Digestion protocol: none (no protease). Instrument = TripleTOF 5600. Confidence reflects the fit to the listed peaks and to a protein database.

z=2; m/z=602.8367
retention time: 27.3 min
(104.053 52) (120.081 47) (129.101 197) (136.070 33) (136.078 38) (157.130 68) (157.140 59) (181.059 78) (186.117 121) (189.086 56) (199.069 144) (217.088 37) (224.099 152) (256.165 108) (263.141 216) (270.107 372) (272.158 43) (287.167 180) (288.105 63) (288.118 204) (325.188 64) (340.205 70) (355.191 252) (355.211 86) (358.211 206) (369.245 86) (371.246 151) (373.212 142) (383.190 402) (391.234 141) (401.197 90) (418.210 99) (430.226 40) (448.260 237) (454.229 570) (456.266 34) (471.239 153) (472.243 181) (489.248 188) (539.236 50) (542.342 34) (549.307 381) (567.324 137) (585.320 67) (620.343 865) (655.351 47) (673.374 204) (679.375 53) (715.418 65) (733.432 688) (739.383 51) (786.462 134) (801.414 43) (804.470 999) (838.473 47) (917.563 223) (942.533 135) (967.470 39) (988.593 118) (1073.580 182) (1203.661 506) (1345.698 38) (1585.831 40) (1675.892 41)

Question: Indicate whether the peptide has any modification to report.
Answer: Negative.

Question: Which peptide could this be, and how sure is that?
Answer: ESAIAIATGKML, probability 0.99

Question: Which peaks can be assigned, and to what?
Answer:
y2 +ML 263.141
y3 +K 391.234
y4 +G 448.260
y5 +T 549.307
y6 +A 620.343
y7 +I 733.432
y8 +A 804.470
y9 +I 917.563
y10 +A 988.593
b2 +ES 217.088
b3 +A 288.118
b4 +I 401.197
b5 +A 472.243
b6 +I 585.320
b10 942.533
b11 +M 1073.580
y7-18 715.418
y7-18(2+) 358.211
y8-18 786.462
b2-18 199.069
b3-18 270.107
b4-18 383.190
b5-18 454.229
b6-18 567.324
b8-18 739.383
a2 189.086
a4 373.212
int(AIA) 256.165
int(SAI) 272.158
int(TGK) 287.167
int(AIAI) 369.245
int(TGKM) 418.210
immonium M 104.053